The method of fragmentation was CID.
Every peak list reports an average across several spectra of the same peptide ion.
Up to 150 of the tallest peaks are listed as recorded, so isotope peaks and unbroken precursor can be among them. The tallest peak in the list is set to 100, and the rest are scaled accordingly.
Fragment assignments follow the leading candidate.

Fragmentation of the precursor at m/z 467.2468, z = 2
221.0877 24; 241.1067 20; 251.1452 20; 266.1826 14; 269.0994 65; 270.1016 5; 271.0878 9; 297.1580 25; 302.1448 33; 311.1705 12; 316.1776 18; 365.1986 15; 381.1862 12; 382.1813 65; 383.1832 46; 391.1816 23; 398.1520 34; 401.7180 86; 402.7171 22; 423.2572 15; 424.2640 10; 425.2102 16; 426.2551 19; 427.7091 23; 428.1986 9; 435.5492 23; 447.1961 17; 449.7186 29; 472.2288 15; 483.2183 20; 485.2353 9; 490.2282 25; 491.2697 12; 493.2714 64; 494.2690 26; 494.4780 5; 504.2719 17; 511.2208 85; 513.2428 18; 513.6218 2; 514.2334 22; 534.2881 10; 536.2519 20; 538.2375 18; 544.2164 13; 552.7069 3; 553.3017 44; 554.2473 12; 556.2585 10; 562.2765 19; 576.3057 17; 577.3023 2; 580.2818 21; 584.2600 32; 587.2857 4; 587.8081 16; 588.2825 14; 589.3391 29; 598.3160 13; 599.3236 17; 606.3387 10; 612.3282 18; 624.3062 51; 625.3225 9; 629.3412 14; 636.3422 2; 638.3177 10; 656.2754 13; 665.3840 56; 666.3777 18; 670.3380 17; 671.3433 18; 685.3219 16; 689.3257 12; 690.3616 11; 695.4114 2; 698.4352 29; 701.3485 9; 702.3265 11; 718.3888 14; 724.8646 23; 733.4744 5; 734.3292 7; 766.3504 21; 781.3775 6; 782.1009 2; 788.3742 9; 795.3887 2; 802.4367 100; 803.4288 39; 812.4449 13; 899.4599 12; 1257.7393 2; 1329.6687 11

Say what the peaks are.
y3 = 423.2572 | y5 = 665.3840 | y6 = 802.4367 | y6(2+) = 401.7180 | b2 = 269.0994 | b3 = 382.1813 | b4 = 511.2208 | b5 = 624.3062 | y4-18 = 534.2881 | a2 = 241.1067 | int HIEI = 493.2714 | b2+i = 270.1016 | int HIEI+i = 494.2690 | y5+i = 666.3777 | y6+i = 803.4288

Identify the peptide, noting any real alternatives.
MHIEIYK, 95%

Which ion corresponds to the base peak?
Peak m/z 802.4367 -> y6: the last 6 residues (HIEIYK), charge 1+.

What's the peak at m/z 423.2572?
Peak at m/z 423.2572, assigned y3: the last 3 residues (IYK), charge 1+.

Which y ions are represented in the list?
y3, y5 and y6.

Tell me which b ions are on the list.
b2, b3, b4 and b5.